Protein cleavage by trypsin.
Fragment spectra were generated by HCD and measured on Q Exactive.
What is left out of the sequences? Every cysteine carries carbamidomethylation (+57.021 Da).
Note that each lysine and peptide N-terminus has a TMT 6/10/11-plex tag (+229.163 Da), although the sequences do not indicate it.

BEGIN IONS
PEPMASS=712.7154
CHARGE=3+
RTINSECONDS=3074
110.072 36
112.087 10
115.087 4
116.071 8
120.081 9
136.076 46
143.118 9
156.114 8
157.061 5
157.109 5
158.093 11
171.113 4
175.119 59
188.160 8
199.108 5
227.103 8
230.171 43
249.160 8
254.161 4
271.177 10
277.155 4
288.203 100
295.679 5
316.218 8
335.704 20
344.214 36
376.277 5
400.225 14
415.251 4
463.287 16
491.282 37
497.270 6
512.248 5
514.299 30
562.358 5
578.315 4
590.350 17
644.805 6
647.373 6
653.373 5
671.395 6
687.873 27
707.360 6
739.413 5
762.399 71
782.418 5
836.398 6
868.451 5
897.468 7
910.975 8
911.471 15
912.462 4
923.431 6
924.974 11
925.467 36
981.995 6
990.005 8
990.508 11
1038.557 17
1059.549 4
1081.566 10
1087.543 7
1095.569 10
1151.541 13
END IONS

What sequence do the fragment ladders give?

The precursor sits at m/z 712.7154 with charge 3+, so the neutral mass is 2135.124 Da.

Reading from the C-terminal end, the y series starts at water plus a proton (19.018):
y1 175.119: +156.101 = R
y2 288.203: +113.084 = L/I
y4 514.299: +226.096 = possibly E + P (order not shown)
Last y ion to MH+: 1621.83 = a gap, left open

b series (read from the N-terminus; start 1.007, a proton):
b1 344.214: +343.207 = N with the terminal +229.16
b2 491.282: +147.068 = F
b3 590.350: +99.068 = V
b4 647.373: +57.023 = G
b5 762.399: +115.026 = D
b6 925.467: +163.068 = Y
b7 1038.557: +113.090 = L/I
b8 1095.569: +57.012 = G

Across the two ladders, b 1095.569 to the complement of y 514.299: 527.27 = a gap, left open

These steps get as far as NFVGDYLG{527.27}{226.096}LR, leaving the gaps open. Each L may be isoleucine.

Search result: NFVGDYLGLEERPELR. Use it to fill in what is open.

527.27 = LEER (calculated 527.270)
226.096 = PE (calculated 226.095)
The peptide's calculated mass is 2135.121 Da.

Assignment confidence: very high
Fragment annotation: 288.20: y2, 762.40: b5, 175.12: y1, 136.08: Y immonium, 230.17: whole tag, 491.28: b2, 925.47: b6, 344.21: b1, 514.30: y4, 687.87: y11++, 335.70: y5++, 590.35: b3, 1038.56: b7, 463.29: a2, 400.23: y6++, 924.97: b14++, 158.09: y1-NH3, 1081.57: y9-NH3, 271.18: y2-NH3, 1095.57: b8, 112.09: R-NH3 immonium, 120.08: F immonium, 143.12: int LG-CO, 249.16: int YL-CO, 316.22: a1, 227.10: int PE, 897.47: a6, 647.37: b4, 497.27: y4-NH3, 512.25: int EERP, 157.11: y1-H2O, 782.42: y6-NH3, 653.37: y5-NH3, 199.11: int PE-CO, 562.36: a3, 277.16: int YL, 171.11: int LG, 254.16: int RP